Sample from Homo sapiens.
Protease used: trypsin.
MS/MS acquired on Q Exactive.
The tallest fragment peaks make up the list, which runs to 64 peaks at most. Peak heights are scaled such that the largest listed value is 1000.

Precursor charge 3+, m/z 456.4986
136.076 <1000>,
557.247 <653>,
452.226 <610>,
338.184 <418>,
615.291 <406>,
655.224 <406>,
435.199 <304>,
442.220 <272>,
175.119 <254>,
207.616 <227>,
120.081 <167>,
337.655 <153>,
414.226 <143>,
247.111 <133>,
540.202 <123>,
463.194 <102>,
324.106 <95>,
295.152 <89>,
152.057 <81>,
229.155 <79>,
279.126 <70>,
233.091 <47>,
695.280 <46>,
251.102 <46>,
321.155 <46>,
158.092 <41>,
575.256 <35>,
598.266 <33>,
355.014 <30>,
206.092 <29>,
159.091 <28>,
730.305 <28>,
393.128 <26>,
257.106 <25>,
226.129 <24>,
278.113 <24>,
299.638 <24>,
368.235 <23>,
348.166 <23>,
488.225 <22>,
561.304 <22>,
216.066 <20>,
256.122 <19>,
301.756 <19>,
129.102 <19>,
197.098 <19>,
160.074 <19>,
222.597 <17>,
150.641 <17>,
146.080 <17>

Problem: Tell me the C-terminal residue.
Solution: Arginine, symbol R.

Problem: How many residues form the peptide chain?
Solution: The peptide has 9 residues.

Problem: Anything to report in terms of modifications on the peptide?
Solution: Yes. On the peptide: phosphorylation on S1 and phosphorylation on S3.

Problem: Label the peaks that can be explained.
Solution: 136.076 -> Imm-Y; 452.226 -> y3; 338.184 -> y2; 615.291 -> y4; 655.224 -> b5-H3PO4; 435.199 -> y3-NH3; 175.119 -> y1; 120.081 -> Imm-F; 540.202 -> b4-H3PO4; 324.106 -> b2; 321.155 -> y2-NH3; 158.092 -> y1-NH3; 598.266 -> y4-NH3; 730.305 -> y5; 393.128 -> b3-H3PO4; 226.129 -> b2-H3PO4; 278.113 -> YN internal; 299.638 -> y4-NH3++

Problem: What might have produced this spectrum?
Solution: {"S(+79.97)RS(+79.97)FDYNYR": "99%"}

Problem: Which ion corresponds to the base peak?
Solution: Peak m/z 136.076 -> Imm-Y: the immonium ion of tyrosine.